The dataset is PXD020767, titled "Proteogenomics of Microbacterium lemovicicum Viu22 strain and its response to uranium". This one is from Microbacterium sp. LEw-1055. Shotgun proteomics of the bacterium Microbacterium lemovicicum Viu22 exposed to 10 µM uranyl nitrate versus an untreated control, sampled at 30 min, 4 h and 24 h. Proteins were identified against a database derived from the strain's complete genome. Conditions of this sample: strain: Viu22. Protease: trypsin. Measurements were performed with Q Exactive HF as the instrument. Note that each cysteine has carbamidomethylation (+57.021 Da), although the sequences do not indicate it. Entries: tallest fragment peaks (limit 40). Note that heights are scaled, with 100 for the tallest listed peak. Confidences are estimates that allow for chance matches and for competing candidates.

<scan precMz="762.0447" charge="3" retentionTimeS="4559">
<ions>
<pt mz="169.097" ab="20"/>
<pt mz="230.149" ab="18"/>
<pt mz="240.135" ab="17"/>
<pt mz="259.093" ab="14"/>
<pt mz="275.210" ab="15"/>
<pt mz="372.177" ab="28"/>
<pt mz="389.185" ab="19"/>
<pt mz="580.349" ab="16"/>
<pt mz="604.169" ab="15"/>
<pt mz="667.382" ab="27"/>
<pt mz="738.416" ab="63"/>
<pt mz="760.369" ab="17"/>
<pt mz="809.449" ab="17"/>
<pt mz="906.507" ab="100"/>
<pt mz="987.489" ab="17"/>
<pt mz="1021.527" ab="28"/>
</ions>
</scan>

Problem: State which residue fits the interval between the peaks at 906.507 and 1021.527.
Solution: The gap amounts to 115.020; the matching residue is aspartate (D) at residue mass 115.027.

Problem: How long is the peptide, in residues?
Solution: It contains 20 residues.

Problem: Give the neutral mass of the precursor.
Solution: Computed: 2283.112 Da. Method: (m/z − 1.00728) × 3.

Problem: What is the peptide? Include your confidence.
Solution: MKELEELNFEDPAASGFTKK (prob. 99%)

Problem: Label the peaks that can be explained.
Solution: 169.097 internal PA | 230.149 internal TK | 240.135 internal PAA | 259.093 internal EE | 275.210 y2 | 372.177 internal ELE | 389.185 b3 | 580.349 y5 | 667.382 y6 | 738.416 y7 | 760.369 b6 | 809.449 y8 | 906.507 y9 | 987.489 b8 | 1021.527 y10